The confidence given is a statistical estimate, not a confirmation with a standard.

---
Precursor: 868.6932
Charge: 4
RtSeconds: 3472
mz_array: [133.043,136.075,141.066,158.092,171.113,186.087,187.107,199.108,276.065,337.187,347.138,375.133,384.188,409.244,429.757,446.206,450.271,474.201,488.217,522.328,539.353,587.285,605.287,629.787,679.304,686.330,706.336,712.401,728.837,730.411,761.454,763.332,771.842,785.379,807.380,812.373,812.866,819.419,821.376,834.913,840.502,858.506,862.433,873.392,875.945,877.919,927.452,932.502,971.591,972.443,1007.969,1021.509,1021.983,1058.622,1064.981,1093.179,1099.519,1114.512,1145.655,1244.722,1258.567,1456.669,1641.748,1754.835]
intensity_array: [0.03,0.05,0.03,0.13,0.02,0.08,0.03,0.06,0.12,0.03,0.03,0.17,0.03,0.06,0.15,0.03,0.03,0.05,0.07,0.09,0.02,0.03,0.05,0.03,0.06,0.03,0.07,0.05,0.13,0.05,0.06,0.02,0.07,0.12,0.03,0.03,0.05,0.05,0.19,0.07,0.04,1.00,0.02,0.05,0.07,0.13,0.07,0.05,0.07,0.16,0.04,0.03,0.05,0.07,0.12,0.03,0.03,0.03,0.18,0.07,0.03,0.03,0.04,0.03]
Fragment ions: 858.506: y7+; 821.376: b15++; 1145.655: y10+; 375.133: int. VC(cam)D; 429.757: y7++; 158.092: a2+; 877.919: b16++; 1064.981: b19++; 276.065: int. C(cam)D; 522.328: int. PPTII; 186.087: b2+; 488.217: int. IVC(cam)D; 1058.622: y9+; 971.591: y8+; 927.452: b17++; 771.842: b14++; 1244.722: y11+; 409.244: int. LPPT; 761.454: y6+; 199.108: int. PT; 605.287: b11-H2O++; 474.201: int. VC(cam)DV; 712.401: int. PPTIIW(kyn); 812.866: b15-NH3++; 1641.748: b15+; 840.502: y7-H2O+; 1114.512: b20++; 337.187: y2+; 187.107: int. VS; 450.271: y3+; 133.043: immonium C(cam); 1754.835: b16+; 384.188: b4+; 812.373: b15-H2O++; 763.332: b14-NH3++; 171.113: int. AV
Candidate: NAPTPQEFREGEDAVIVC(cam)DVVSSLPPTIIW(kyn)K (prob. 90%)
Mods: carbamidomethylation on C18 and oxidation to kynurenine on W30 | Elemental formula: C154H243N39O50S | Calculated monoisotopic mass: 3470.7392 Da | Mass error: +1.3 ppm | Bonds covered: 15 of 30 | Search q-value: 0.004 | Order taken from the database: N1-A2, P3-T4, P5-A14, C18-D19, P26-I28, W30-K31

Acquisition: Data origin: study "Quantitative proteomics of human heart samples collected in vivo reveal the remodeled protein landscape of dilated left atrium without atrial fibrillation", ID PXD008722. Origin (species): Homo sapiens. Conditions of this sample: material: right atrium biopsy; clinical group: mitral valve regurgitation; fraction: 3. The digest was prepared with trypsin. Which instrument and fragmentation? Q Exactive and HCD.